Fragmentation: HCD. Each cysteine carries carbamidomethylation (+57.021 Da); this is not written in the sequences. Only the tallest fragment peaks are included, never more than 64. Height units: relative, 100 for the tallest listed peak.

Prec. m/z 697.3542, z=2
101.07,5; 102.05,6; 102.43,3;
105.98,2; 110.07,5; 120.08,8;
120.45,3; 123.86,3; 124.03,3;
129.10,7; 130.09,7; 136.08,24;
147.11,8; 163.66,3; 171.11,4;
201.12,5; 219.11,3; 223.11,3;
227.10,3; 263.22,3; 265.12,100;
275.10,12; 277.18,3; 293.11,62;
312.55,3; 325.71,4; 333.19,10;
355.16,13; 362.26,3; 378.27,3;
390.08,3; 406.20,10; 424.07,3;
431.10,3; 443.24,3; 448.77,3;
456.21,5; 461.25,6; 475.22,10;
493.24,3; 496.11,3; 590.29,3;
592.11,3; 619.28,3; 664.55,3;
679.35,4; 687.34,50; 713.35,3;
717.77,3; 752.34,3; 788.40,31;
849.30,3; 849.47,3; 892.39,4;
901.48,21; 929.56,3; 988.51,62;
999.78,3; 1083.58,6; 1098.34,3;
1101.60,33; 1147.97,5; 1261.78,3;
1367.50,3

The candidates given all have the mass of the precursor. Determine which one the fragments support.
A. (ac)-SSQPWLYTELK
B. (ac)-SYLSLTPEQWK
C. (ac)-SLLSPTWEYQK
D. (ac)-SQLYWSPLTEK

B, peptide (ac)-SYLSLTPEQWK.

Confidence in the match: 99%
Peaks accounted for: 101.07 = imm Q | 102.05 = a1 | 129.10 = y1-18 | 130.09 = y1-17 | 136.08 = imm Y | 147.11 = y1 | 201.12 = int. LS | 227.10 = int. PE | 265.12 = a2 | 275.10 = b2-18 | 293.11 = b2 | 333.19 = y2 | 355.16 = int. PEQ | 406.20 = b3 | 456.21 = int. TPEQ | 461.25 = y3 | 475.22 = b4-18 | 493.24 = b4 | 590.29 = y4 | 687.34 = y5 | 788.40 = y6 | 901.48 = y7 | 988.51 = y8 | 1083.58 = y9-18 | 1101.60 = y9